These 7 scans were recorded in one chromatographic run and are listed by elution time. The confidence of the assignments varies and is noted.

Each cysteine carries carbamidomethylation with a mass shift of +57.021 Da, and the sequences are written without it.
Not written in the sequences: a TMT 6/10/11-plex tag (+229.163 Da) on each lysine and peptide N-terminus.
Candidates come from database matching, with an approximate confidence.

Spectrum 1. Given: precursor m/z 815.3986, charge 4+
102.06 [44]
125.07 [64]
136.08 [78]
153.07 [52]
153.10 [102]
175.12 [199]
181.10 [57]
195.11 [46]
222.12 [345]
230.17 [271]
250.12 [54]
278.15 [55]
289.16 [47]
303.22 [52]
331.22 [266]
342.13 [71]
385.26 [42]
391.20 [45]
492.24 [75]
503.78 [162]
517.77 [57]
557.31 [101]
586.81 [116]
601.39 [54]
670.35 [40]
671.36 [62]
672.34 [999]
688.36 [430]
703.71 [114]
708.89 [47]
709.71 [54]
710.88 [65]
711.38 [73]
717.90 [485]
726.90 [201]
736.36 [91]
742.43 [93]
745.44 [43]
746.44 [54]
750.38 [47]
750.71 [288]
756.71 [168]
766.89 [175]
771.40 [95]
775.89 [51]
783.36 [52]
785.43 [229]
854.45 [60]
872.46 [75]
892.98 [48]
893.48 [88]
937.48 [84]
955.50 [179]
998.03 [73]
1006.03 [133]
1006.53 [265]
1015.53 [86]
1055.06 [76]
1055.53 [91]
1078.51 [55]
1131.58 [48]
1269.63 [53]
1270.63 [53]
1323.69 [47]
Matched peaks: 175.12 -> y1 +R, 391.20 -> y3 +SE, 492.24 -> y4 +T, 688.36 -> y6 +PV, 331.22 -> b1 +T, 557.31 -> b3 +PE, 672.34 -> b4 +D, 785.43 -> b5 +I, 872.46 -> b6 +S, 670.35 -> y6-H2O, 771.40 -> y7-H3PO4, 1269.63 -> y11-H3PO4, 892.98 -> y14-H3PO4++, 1006.03 -> y16-H3PO4++, 854.45 -> b6-H2O, 955.50 -> b7-H3PO4, 303.22 -> a1, 195.11 -> int PP, 342.13 -> int PED, 742.43 -> int PEGTK, 102.06 -> imm E, 230.17 -> intact tag, 893.48 -> y14-H3PO4++ iso1, 1006.53 -> y16-H3PO4++ iso1, 1270.63 -> y11-H3PO4 iso1
Leading candidate: TPEDIST(ph)PPEGTKPCLQT(ph)PVTSER
Confidence: highly likely
Mods: phosphorylation on T7 and phosphorylation on T18; Backbone bonds with an ion: 9 of 23; Organism: Mus musculus

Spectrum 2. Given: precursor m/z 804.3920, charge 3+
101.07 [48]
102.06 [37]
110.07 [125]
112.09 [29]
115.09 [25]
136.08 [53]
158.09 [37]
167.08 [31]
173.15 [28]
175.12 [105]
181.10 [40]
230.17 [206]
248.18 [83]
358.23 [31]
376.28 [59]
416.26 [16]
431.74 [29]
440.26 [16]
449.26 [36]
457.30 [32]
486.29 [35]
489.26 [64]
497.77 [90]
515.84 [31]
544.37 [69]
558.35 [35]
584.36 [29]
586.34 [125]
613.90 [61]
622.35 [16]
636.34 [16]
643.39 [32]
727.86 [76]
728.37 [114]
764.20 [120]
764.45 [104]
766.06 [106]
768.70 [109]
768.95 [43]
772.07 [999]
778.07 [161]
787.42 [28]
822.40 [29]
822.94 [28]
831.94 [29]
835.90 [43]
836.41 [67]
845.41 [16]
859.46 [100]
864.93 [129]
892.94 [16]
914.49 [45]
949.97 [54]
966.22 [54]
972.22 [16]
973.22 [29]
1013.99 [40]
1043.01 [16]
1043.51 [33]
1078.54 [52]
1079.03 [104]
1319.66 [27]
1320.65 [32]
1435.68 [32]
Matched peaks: 175.12 -> y1 +R, 416.26 -> y3 +QL, 643.39 -> y5 +LN, 859.46 -> y7 +SE, 457.30 -> b3 +GLG, 586.34 -> b4 +E, 440.26 -> b6++ +HR, 497.77 -> b7++ +D, 158.09 -> y1-NH3, 1043.51 -> y9-H3PO4, 1319.66 -> y11-H3PO4, 1013.99 -> y17-H3PO4++, 431.74 -> b6-NH3++, 489.26 -> b7-NH3++, 727.86 -> b11-H3PO4++, 835.90 -> b13-H3PO4++, 558.35 -> a4, 101.07 -> imm Q, 102.06 -> imm E, 110.07 -> imm H, 112.09 -> imm R-NH3, 136.08 -> imm Y, 230.17 -> intact tag, 728.37 -> b11-H3PO4++ iso1, 836.41 -> b13-H3PO4++ iso1, 1320.65 -> y11-H3PO4 iso1
Leading candidate: GLGEHRDYLS(ph)DSELNQLR
Confidence: almost certain
Mods: phosphorylation on S10; Backbone bonds with an ion: 8 of 17; Organism: Mus musculus

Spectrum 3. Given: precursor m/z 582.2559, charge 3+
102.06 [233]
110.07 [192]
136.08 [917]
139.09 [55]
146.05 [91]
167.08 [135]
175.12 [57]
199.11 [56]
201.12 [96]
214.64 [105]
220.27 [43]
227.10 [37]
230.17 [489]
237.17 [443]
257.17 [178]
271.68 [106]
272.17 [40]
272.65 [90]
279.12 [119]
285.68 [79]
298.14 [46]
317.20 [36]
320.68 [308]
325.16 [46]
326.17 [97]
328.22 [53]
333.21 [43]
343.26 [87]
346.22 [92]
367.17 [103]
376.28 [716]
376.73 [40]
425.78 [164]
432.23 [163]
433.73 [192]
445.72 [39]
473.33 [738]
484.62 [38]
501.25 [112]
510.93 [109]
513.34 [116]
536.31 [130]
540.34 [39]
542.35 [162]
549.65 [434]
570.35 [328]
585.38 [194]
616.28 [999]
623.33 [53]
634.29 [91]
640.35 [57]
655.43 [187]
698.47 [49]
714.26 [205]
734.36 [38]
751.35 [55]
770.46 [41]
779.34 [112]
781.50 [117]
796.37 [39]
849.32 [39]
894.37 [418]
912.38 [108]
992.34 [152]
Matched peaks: 376.28 -> y1 +K, 473.33 -> y2 +P, 237.17 -> y2++, 317.20 -> b1 +S, 432.23 -> b2 +D, 714.26 -> b4 +S(ph)D, 992.34 -> b6 +YD, 542.35 -> y3-H3PO4, 271.68 -> y3-H3PO4++, 655.43 -> y4-H3PO4, 328.22 -> y4-H3PO4++, 770.46 -> y5-H3PO4, 501.25 -> b3-H3PO4, 616.28 -> b4-H3PO4, 779.34 -> b5-H3PO4, 894.37 -> b6-H3PO4, 136.08 -> imm Y, 230.17 -> intact tag
Leading candidate: SDS(ph)DYDLS(ph)PK
Confidence: almost certain
Mods: phosphorylation on S3 and phosphorylation on S8; Backbone bonds with an ion: 6 of 9

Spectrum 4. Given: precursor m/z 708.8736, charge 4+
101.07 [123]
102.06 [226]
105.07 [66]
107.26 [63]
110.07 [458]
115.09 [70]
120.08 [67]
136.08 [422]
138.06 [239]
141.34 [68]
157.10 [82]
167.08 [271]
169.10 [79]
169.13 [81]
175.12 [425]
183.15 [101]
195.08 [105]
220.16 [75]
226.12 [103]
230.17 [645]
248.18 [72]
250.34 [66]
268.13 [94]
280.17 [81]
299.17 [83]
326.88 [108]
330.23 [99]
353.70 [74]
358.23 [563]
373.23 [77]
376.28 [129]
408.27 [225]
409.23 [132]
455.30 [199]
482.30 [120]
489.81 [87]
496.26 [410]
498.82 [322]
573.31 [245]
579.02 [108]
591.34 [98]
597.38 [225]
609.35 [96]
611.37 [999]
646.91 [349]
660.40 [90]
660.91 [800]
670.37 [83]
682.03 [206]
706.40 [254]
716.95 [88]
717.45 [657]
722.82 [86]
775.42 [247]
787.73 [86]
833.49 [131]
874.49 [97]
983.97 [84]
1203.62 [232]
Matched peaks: 175.12 -> y1 +R, 409.23 -> y3 +PH, 496.26 -> y4 +S, 609.35 -> y5 +L, 706.40 -> y6 +P, 353.70 -> y6++, 358.23 -> b1 +Q, 455.30 -> b4++ +PPK, 498.82 -> b5++ +S, 611.37 -> b7++ +PQ, 660.91 -> b8++ +V, 717.45 -> b9++ +L, 591.34 -> y5-H2O, 775.42 -> y7-H3PO4, 874.49 -> y8-H3PO4, 489.81 -> b5-H2O++, 833.49 -> b11-H3PO4++, 1203.62 -> b17-H2O++, 330.23 -> a1, 226.12 -> int PQ, 101.07 -> imm Q, 110.07 -> imm H, 136.08 -> imm Y, 230.17 -> intact tag
Leading candidate: QPPKSPQVLYS(ph)PVS(ph)PLSPHR
Confidence: more likely than not
Competing matches: QPPKSPQVLY(ph)SPVS(ph)PLSPHR (less likely)
These differ only in where the modification sits.
Organism: Mus musculus

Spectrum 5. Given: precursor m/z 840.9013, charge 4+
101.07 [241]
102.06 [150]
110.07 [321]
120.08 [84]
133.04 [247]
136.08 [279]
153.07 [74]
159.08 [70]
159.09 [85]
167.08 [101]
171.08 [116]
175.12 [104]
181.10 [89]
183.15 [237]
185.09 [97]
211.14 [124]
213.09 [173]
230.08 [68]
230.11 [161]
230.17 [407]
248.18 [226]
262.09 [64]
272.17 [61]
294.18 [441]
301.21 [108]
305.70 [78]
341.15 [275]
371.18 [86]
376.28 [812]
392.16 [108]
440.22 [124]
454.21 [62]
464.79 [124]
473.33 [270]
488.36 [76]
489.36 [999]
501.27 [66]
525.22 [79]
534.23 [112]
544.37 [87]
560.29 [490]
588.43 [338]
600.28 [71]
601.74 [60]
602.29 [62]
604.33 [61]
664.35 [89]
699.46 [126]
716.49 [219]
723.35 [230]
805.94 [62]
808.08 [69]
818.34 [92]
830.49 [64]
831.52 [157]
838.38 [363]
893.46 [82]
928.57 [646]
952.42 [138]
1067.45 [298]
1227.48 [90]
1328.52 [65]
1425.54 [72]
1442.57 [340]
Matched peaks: 376.28 -> y1 +K, 489.36 -> y2 +I, 588.43 -> y3 +V, 716.49 -> y4 +Q, 831.52 -> y5 +D, 928.57 -> y6 +P, 464.79 -> y6++, 301.21 -> b1 +A, 560.29 -> b4 +SGD, 723.35 -> b5 +Y, 838.38 -> b6 +D, 952.42 -> b7 +N, 1067.45 -> b8 +D, 1227.48 -> b9 +C, 1328.52 -> b10 +T, 1442.57 -> b11 +N, 699.46 -> y4-NH3, 805.94 -> y12-H3PO4++, 1425.54 -> b11-NH3, 183.15 -> int PI-CO, 185.09 -> int PD-CO, 211.14 -> int PI, 213.09 -> int PD, 230.08 -> int DN, 230.11 -> int TQ, 262.09 -> int CT, 341.15 -> int QPD, 371.18 -> int PLC, 392.16 -> int PIT(ph), 440.22 -> int PDQV, 600.28 -> int PLCTQ, 602.29 -> int PIT(ph)PL, 101.07 -> imm Q, 133.04 -> imm C(cam), 136.08 -> imm Y, 230.17 -> intact tag
Leading candidate: ASGDYDNDCTNPIT(ph)PLCTQPDQVIK
Confidence: more likely than not
Competing matches: ASGDYDNDCTNPITPLCT(ph)QPDQVIK (less likely)
These differ only in where the modification sits.
Organism: Mus musculus

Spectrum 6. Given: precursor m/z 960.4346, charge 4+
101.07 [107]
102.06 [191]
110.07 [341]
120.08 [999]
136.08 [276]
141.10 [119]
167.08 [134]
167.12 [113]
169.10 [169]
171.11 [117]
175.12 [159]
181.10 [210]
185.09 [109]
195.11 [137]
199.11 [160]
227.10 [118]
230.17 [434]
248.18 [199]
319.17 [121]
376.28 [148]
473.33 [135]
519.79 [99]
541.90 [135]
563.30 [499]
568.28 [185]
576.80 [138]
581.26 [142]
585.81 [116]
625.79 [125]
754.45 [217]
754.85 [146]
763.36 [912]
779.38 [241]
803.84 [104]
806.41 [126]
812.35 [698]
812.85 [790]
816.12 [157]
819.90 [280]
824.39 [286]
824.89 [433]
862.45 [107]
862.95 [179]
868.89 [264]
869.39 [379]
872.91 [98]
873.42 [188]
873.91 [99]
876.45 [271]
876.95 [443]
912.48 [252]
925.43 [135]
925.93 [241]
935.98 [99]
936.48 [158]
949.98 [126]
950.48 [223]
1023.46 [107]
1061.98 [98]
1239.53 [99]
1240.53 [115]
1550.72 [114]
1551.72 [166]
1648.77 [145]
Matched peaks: 175.12 -> y1 +R, 319.17 -> y3 +GS, 563.30 -> y5 +PF, 568.28 -> b7++, 625.79 -> b8++ +D, 812.35 -> b11++ +EED, 541.90 -> b11+++, 868.89 -> b12++ +I, 925.43 -> b13++ +L, 763.36 -> b17+++, 779.38 -> y7-H3PO4, 1023.46 -> y9-H3PO4, 1239.53 -> y11-H3PO4, 1550.72 -> y14-H3PO4, 824.39 -> y15-H3PO4++, 872.91 -> y16-H3PO4++, 754.45 -> b4-H3PO4, 576.80 -> b8-H3PO4++, 803.84 -> b11-NH3++, 819.90 -> b12-H3PO4++, 876.45 -> b13-H3PO4++, 949.98 -> b14-H3PO4++, 141.10 -> int PA-CO, 167.12 -> int PP-CO, 169.10 -> int PA, 171.11 -> int PT-CO, 181.10 -> int PT-H2O, 195.11 -> int PP, 199.11 -> int PT, 102.06 -> imm E, 120.08 -> imm F, 230.17 -> intact tag, 812.85 -> b11++ iso1, 824.89 -> y15-H3PO4++ iso1, 869.39 -> b12++ iso1, 873.42 -> y16-H3PO4++ iso1, 876.95 -> b13-H3PO4++ iso1, 925.93 -> b13++ iso1, 950.48 -> b14-H3PO4++ iso1, 1240.53 -> y11-H3PO4 iso1, 1551.72 -> y14-H3PO4 iso1
Leading candidate: ERRT(ph)PADDEEDILFPPPTLTDEDFS(ph)PFGSR
Confidence: almost certain
Mods: phosphorylation on T4 and phosphorylation on S25; Backbone bonds with an ion: 9 of 29; Organism: Mus musculus

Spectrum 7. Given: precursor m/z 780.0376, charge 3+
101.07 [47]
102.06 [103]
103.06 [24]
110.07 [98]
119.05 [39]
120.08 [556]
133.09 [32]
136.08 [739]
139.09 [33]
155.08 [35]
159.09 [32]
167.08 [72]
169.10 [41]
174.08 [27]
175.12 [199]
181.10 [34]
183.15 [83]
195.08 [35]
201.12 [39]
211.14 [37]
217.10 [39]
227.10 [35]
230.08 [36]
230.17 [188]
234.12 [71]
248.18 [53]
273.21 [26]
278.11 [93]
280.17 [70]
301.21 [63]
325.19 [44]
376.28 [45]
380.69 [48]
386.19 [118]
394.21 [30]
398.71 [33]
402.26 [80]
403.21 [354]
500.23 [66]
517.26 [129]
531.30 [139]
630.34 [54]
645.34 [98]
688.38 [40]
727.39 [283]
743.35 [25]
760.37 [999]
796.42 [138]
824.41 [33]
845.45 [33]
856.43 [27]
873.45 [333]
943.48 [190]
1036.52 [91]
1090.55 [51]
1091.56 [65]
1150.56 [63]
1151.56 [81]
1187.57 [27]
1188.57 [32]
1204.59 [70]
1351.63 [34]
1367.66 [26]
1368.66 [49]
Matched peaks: 175.12 -> y1 +R, 403.21 -> y3 +PM, 517.26 -> y4 +N, 630.34 -> y5 +L, 727.39 -> y6 +P, 301.21 -> b1 +A, 402.26 -> b2 +T, 531.30 -> b3 +E, 645.34 -> b4 +N, 760.37 -> b5 +D, 873.45 -> b6 +I, 1036.52 -> b7 +Y, 1150.56 -> b8 +N, 386.19 -> y3-NH3, 500.23 -> y4-NH3, 796.42 -> y7-H3PO4, 398.71 -> y7-H3PO4++, 943.48 -> y8-H3PO4, 1090.55 -> y9-H3PO4, 1204.59 -> y10-H3PO4, 1367.66 -> y11-H3PO4, 743.35 -> b5-NH3, 856.43 -> b6-NH3, 273.21 -> a1, 845.45 -> a6, 183.15 -> int PL-CO, 211.14 -> int PL, 230.08 -> int ND, 278.11 -> int YN, 325.19 -> int PLN, 102.06 -> imm E, 120.08 -> imm F, 136.08 -> imm Y, 230.17 -> intact tag, 1091.56 -> y9-H3PO4 iso1, 1151.56 -> b8 iso1
Leading candidate: ATENDIYNFFS(ph)PLNPMR
Confidence: almost certain
Mods: phosphorylation on S11; Backbone bonds with an ion: 13 of 16; Organism: Mus musculus

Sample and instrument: The origin of the sample is Mus musculus. Recorded for this sample: method: TMT labelled, phosphopeptide enrichment, LC-MS/MS. Proteolysis: trypsin. Method used for fragmentation: HCD.